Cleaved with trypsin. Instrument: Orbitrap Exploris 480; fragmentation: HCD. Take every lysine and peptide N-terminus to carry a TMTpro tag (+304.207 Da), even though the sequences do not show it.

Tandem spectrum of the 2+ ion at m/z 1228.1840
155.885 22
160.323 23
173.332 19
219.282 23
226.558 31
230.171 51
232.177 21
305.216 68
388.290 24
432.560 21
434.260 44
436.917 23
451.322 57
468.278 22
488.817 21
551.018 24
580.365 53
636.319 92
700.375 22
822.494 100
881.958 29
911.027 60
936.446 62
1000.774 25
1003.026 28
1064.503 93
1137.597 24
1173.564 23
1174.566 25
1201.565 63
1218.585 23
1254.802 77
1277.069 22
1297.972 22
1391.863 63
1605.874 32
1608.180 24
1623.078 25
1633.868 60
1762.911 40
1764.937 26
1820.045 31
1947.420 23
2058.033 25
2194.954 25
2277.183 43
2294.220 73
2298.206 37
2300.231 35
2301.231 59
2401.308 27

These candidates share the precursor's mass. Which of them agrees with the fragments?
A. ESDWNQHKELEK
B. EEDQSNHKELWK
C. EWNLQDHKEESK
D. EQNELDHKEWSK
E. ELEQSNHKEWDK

Candidate A. Matched ions (b and y): 15 for A, 3 for B, 3 for C, 3 for D and 3 for E.

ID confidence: high, 99%
Peaks accounted for:
y4 822.494
b6 1064.503
b3 636.319
y5 1254.802
cleaved tag 305.216
b7 1201.565
y6 1391.863
b5 936.446
b8 1633.868
y1 451.322
y2 580.365
b1 434.260
b9 1762.911
a8 1605.874
y9 1820.045
b9²⁺ 881.958
b11²⁺ 1003.026
a7 13C 1174.566
a7 1173.564